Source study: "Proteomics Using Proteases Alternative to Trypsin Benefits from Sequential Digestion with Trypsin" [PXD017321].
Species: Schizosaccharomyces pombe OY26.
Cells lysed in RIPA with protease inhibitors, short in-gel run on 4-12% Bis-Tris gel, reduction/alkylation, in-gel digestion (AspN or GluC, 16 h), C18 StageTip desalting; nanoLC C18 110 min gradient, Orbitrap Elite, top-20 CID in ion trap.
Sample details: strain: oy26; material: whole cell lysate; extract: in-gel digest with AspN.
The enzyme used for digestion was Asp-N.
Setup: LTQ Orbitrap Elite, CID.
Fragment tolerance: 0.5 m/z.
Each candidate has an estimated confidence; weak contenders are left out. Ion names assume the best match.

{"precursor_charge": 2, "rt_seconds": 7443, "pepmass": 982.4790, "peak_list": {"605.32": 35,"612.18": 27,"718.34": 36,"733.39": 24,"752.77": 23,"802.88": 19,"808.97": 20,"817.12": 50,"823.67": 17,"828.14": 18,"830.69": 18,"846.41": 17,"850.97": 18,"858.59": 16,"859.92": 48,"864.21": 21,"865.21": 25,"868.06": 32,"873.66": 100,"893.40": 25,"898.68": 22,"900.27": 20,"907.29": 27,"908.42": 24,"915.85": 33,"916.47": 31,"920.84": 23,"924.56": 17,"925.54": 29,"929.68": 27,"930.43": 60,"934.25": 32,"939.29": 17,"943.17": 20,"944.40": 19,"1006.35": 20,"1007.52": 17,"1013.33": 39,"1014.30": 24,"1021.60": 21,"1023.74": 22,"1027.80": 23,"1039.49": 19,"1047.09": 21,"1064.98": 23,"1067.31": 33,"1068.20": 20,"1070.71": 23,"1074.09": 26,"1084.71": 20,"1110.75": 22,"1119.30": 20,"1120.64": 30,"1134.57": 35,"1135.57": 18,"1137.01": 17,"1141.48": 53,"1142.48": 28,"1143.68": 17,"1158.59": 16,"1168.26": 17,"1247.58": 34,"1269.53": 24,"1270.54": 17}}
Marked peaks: b5 at 612.18 | b7 at 900.27 | b8 at 1013.33 | b9 at 1141.48 | b10 at 1269.53 | b13²⁺ at 817.12 | b14²⁺ at 873.66 | b8 isotope at 1014.30 | b9 isotope at 1142.48 | b10 isotope at 1270.54
Interpretation: DDSFFKC[Carbamidomethyl]IQKAYEILS - 99%
Modified residues: carbamidomethylation on C7 | Mass error: +1.9 ppm | Backbone bonds with an ion: 7 of 15 | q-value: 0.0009 | Source protein: Zuotin (zuo1, Q9Y7I8) | Location: 140-155 | Measured neutral mass: 1962.943 Da | Order taken from the database: D1-F5, K6-C7, A11-E13, L15-S16